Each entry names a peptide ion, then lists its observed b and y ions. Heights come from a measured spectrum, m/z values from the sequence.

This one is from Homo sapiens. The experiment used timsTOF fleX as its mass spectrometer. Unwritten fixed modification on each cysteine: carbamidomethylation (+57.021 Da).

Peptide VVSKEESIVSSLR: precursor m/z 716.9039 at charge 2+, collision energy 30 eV
414.271	49	b4
462.267	83	y4
543.314	66	b5
561.336	50	y5
672.356	59	b6
761.452	100	y7
1019.537	67	y9
1234.664	64	y11

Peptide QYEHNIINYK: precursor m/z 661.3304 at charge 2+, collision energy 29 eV
292.129	47	b2
310.176	51	y2
421.172	22	b3
424.219	100	y3
537.303	47	y4
650.387	44	y5
672.274	47	b5
764.430	28	y6
785.358	26	b6
898.442	48	b7
901.489	7	y7
1012.485	47	b8
1030.532	80	y8
1175.548	20	b9

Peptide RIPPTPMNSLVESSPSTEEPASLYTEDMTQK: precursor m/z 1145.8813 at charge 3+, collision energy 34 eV
803.917	100	b15(2+)
1015.440	52	y8
1075.525	11	b20(2+)
1206.666	80	b11
1383.646	12	y12

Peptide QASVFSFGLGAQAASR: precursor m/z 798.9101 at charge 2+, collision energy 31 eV
262.151	36	y2
333.188	45	y3
386.203	54	b4
404.225	100	y4
532.284	52	y5
533.272	40	b5
603.321	17	y6
620.304	62	b6
660.342	71	y7
767.372	47	b7
773.426	33	y8
824.394	30	b8
830.448	68	y9
937.478	25	b9
977.516	90	y10
994.499	39	b10
1064.548	34	y11
1065.536	43	b11
1193.595	15	b12
1211.617	81	y12
1310.685	10	y13
1335.669	20	b14
1397.717	40	y14
1422.701	33	b15

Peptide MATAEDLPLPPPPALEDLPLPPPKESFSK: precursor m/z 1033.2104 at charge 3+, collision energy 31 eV
504.212	100	b5
619.239	10	b6
732.323	56	b7
942.460	61	b9
1183.654	84	y22(2+)

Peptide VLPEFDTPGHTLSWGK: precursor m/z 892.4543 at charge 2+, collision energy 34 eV
477.246	43	y4
586.324	19	b5
691.377	16	y6
802.398	30	b7
885.458	100	y8
899.451	31	b8
982.510	34	y9
1083.558	19	y10
1198.585	15	y11
1307.663	18	b12
1345.654	43	y12

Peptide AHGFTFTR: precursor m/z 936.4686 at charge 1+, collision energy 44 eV
266.125	73	b3
413.193	91	b4
423.235	36	y3
661.309	87	b6
762.357	100	b7

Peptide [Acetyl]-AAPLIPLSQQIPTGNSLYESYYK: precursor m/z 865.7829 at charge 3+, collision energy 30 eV
282.145	21	b3
310.176	23	y2
395.229	26	b4
508.313	100	b5
560.271	40	y4
689.314	21	y5
711.333	30	y12(2+)
767.875	19	y13(2+)
805.482	24	b8
852.377	11	y6
895.933	12	y15(2+)
965.461	9	y7
1044.518	26	y18(2+)
1052.494	12	y8
1061.599	25	b10
1101.060	28	y19(2+)
1174.683	19	b11
1206.128	8	y21(2+)
1223.558	4	y10
1421.658	7	y12
1534.742	22	y13

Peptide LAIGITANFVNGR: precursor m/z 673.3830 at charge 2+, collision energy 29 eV
346.183	33	y3
355.234	52	b4
445.252	19	y4
468.318	20	b5
569.366	18	b6
592.320	13	y5
640.403	23	b7
706.363	17	y6
754.446	23	b8
777.400	20	y7
878.448	100	y8
991.532	19	y9
1048.553	32	y10
1161.637	20	y11
1232.675	3	y12

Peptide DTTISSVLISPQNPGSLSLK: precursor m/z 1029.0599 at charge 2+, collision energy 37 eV
318.130	16	b3
347.229	9	y3
431.214	51	b4
460.313	32	y4
518.246	34	b5
604.366	24	y6
605.278	25	b6
701.419	26	y7
704.346	40	b7
815.462	25	y8
817.430	27	b8
930.514	60	b9
943.521	31	y9
1017.546	24	b10
1040.573	45	y10
1127.605	100	y11
1240.690	13	y12
1242.658	19	b12
1353.774	18	y13
1356.701	9	b13
1539.874	14	y15

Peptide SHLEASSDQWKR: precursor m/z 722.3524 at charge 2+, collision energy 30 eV
338.182	100	b3
467.225	100	b4
617.352	64	y4
625.294	46	b6
819.411	63	y6
827.353	31	b8
906.443	77	y7
977.480	91	y8
1106.522	26	y9
1219.607	46	y10

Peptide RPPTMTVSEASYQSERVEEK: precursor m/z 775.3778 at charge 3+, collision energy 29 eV
342.679	10	b6(2+)
395.209	67	y6(2+)
435.729	63	b8(2+)
684.350	11	b6
870.450	100	b8
999.493	52	b9
1024.989	71	b18(2+)
1070.530	38	b10
1089.510	29	b19(2+)

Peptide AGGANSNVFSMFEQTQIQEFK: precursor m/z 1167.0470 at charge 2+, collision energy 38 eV
551.282	80	y4
664.366	100	y5
671.311	67	b8
792.425	61	y6
818.379	90	b9
1150.574	27	y9
1440.621	58	b14